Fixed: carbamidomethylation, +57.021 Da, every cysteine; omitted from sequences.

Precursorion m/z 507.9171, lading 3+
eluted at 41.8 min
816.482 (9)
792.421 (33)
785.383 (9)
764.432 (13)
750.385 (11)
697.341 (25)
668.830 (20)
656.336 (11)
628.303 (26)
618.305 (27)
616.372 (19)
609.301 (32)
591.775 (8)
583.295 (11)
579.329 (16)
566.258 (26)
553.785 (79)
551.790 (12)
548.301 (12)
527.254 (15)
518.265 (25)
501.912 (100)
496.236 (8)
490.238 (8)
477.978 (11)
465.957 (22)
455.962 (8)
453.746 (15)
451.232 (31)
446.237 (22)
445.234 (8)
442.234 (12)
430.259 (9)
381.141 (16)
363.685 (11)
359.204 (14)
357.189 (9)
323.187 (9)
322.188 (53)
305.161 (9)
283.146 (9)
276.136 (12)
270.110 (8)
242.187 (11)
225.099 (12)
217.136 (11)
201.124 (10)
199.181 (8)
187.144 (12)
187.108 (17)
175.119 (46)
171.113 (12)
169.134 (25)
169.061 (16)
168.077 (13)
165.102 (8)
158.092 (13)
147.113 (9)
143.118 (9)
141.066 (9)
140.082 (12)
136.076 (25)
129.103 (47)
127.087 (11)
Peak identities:
175.119,y1 +R
322.188,y2 +F
451.232,y3 +E
566.258,y4 +D
750.385,y6 +AL
453.746,y7++ +R
518.265,y8++ +Q(+0.98)
553.785,y9++ +A
618.305,y10++ +E
668.830,y11++ +T
697.341,y12++ +G
305.161,y2-NH3
445.234,y7-NH3++
609.301,y10-H2O++
168.077,b2-H2O
169.061,b2-NH3
270.110,b3-NH3
527.254,b10-H2O++
591.775,b11-H2O++
158.092,a2
501.912,parent-H2O+++
357.189,internal AQ(+0.98)R
ID: QGTEAQ(+0.98)RALDEFR
Confidence: 99%
Modified residues: deamidation on Q6
Calculated monoisotopic mass: 1520.7219 Da
Explained intensity: 50%
Bonds covered: 11 of 12
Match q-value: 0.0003
From protein: Filensin (BFSP1, Q12934)
Species: Homo sapiens
Precursor neutral mass: 1520.729 Da

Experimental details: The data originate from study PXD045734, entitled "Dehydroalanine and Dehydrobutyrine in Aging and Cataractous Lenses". Species of origin: Homo sapiens. Sample conditions: material: lens fiber cells; extract: urea-insoluble fraction; lens region: cortex. Protease for the digest: trypsin. Spectra were acquired by HCD fragmentation; the instrument was Q Exactive.